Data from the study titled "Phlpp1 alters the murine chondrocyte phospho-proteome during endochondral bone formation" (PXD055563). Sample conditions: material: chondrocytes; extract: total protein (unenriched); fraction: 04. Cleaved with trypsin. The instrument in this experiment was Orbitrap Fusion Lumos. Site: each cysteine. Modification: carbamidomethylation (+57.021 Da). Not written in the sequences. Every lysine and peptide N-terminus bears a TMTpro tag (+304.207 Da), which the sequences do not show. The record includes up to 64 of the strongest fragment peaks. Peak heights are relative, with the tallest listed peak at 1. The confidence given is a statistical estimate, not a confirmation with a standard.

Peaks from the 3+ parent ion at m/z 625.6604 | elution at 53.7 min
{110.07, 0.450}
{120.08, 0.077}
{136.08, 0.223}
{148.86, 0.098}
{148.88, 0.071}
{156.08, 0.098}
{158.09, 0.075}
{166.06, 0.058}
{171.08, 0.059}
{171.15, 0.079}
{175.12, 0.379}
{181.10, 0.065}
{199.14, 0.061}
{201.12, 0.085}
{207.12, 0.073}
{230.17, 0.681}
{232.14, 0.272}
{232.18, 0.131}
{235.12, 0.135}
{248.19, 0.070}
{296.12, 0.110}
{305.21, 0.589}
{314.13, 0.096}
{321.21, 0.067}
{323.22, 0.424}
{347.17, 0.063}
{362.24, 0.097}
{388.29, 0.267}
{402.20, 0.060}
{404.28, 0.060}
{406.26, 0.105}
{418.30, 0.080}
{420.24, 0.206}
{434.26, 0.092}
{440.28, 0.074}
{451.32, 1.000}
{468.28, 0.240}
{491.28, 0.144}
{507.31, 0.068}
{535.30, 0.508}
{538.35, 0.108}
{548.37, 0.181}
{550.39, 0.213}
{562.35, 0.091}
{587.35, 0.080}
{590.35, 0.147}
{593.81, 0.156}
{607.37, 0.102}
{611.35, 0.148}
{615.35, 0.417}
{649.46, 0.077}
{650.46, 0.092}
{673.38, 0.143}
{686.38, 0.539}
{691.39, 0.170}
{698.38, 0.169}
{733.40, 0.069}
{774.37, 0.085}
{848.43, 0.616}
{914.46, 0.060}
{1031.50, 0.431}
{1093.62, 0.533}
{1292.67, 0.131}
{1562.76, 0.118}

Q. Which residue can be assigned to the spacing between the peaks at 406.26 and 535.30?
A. The gap is 129.04, which matches glutamate (E), residue mass 129.04.

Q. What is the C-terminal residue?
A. K (lysine).

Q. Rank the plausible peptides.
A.
#1 TEPTDISESCK, 0.99

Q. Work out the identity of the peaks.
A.
451.32,y1+ +K
611.35,y2+ +C
698.38,y3+ +S
914.46,y5+ +SE
406.26,b1+ +T
535.30,b2+ +E
733.40,b4+ +PT
848.43,b5+ +D
507.31,a2+
296.12,int. PTD-H2O
314.13,int. PTD
305.21,whole tag